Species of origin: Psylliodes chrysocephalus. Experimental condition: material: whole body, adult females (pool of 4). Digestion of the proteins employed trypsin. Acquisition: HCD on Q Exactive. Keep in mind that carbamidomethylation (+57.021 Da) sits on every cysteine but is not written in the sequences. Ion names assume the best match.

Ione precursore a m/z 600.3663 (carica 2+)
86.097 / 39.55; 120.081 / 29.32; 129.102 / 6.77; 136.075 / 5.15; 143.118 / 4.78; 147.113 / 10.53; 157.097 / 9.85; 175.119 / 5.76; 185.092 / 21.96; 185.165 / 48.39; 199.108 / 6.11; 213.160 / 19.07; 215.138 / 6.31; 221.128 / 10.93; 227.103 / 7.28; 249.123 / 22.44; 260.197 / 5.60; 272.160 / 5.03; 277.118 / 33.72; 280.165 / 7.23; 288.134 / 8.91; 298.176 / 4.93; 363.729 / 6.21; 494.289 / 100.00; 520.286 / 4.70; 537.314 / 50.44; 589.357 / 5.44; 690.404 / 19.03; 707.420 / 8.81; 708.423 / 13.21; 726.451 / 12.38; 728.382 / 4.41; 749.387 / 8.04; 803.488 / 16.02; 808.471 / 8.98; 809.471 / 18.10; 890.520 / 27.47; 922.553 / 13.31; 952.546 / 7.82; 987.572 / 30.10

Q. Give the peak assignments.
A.
m/z 147.11: y_1 +K
m/z 260.20: y_2 +L
m/z 589.36: y_5 +TEV
m/z 690.40: y_6 +T
m/z 803.49: y_7 +I
m/z 890.52: y_8 +S
m/z 987.57: y_9 +P
m/z 494.29: y_9 2+
m/z 213.16: b_2 +VL
m/z 129.10: y_1-H2O
m/z 185.17: a_2
m/z 157.10: int(PS-CO)
m/z 185.09: int(PS)
m/z 215.14: int(IT)
m/z 280.17: int(LPS-H2O)
m/z 298.18: int(LPS)
m/z 86.10: L/I immonium

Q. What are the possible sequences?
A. VLPSITTEVLK
How sure: 99%